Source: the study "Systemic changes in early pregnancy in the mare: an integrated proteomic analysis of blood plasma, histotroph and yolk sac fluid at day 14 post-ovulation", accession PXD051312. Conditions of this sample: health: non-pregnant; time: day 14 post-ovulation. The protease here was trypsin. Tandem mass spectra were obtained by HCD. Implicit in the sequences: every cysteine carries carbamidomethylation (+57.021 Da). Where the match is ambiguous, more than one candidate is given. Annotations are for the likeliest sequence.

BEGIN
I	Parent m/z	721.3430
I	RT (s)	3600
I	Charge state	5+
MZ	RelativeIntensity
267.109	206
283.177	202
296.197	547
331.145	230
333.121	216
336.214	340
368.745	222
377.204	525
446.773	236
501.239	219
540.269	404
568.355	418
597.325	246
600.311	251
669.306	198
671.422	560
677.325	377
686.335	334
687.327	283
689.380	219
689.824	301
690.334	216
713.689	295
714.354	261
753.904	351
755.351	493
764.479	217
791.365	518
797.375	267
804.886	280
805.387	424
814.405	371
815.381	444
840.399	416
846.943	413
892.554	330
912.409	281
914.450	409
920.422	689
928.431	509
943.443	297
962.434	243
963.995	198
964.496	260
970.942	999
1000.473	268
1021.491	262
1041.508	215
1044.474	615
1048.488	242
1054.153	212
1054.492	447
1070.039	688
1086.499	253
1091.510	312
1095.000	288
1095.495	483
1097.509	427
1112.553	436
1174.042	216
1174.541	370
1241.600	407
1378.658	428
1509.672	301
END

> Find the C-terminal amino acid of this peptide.
K, that is, lysine.

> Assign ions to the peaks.
internal HE 267.109; b3-H2O 296.197; internal CAV 331.145; internal TCA 333.121; y3 377.204; internal ETNR 501.239; y4 540.269; y5 677.325; y11²⁺ 689.824; y12²⁺ 755.351; y6 791.365; y13²⁺ 804.886; y13²⁺ M+1 805.387; y14²⁺ 840.399; y15²⁺ 920.422; y7 928.431; y16-NH3²⁺ 962.434; y16²⁺ 970.942; y8 1041.508; y17²⁺ 1044.474; y26³⁺ 1054.153; y26³⁺ M+1 1054.492; y18-NH3²⁺ 1086.499; y18²⁺ 1095.000; y18²⁺ M+1 1095.495; y9 1112.553; y20²⁺ 1174.042; y20²⁺ M+1 1174.541; y10 1241.600; y11 1378.658; y12 1509.672

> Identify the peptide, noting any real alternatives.
LTVETNRWQQGTTFTCAVMHEALHNHYTEK (confident, 99%)

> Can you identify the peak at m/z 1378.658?
m/z 1378.658 corresponds to y11, i.e. the last 11 residues (HEALHNHYTEK), charge 1+.

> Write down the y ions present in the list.
y3, y4, y5, y6, y7, y8, y9, y10, y11, y12, y13, y14, y15, y16, y17, y18, y20 and y26.